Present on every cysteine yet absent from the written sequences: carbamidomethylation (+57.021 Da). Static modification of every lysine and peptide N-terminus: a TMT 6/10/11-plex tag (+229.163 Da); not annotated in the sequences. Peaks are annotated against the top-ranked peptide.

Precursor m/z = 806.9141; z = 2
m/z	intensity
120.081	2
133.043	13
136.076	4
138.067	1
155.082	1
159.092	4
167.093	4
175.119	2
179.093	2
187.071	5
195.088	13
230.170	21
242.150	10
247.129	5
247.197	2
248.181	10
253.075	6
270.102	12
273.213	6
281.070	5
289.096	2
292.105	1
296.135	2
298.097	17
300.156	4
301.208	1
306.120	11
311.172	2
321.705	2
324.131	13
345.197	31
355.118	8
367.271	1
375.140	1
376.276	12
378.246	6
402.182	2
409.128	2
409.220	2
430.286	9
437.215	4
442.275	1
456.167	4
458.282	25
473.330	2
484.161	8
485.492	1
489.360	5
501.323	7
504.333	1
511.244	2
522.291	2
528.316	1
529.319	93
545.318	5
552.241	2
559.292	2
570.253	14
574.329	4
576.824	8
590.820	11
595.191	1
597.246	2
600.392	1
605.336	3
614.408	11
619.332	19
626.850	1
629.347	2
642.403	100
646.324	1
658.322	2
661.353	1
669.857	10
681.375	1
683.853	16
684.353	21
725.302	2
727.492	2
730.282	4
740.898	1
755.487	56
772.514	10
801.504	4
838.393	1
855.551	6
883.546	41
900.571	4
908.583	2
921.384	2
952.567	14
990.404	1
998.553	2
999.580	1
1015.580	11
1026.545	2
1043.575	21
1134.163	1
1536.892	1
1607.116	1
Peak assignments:
133.043 → imm(C(cam))
167.093 → HG-CO internal
187.071 → GE internal
195.088 → HG internal
230.170 → tag ion
242.150 → LQ internal
247.129 → y2
270.102 → CH-CO internal
289.096 → QC internal
298.097 → CH internal
300.156 → GEL internal
306.120 → HGE-H2O internal
324.131 → HGE internal
345.197 → b1
355.118 → CHG internal
402.182 → LQC internal
430.286 → a2
437.215 → HGEL internal
458.282 → b2
484.161 → CHGE internal
501.323 → a3
529.319 → b3
552.241 → y5-H2O
570.253 → y5
590.820 → b8 2+
614.408 → a4
619.332 → b9 2+
642.403 → b4
683.853 → b10 2+
684.353 → b10 2+ isotope
727.492 → a5
730.282 → y6
755.487 → b5
855.551 → a6
883.546 → b6
1015.580 → a7
1026.545 → b7-NH3
1043.575 → b7
Interpretation: DLAILQCHGELD 99%
Calculated mass: 1611.8129 Da
Precursor error: +0.4 ppm
Cleavages seen: 10 of 11
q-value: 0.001
From protein: Acyl-protein thioesterase 2 (LYPLA2, O95372)
Position in protein: 165-176
Protein's organism: Homo sapiens
Termini: one end was not made by the enzyme

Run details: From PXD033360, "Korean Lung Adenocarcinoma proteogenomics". The sample was sourced from Homo sapiens. The sample: material: lung tissue; clinical group: never-smoker lung adenocarcinoma without EGFR or ALK alteration; extract: tryptic peptides, high-pH reversed-phase fraction, global proteome; fraction: 7. Proteins were digested with trypsin. Fragmentation was carried out by HCD, with Q Exactive as the instrument.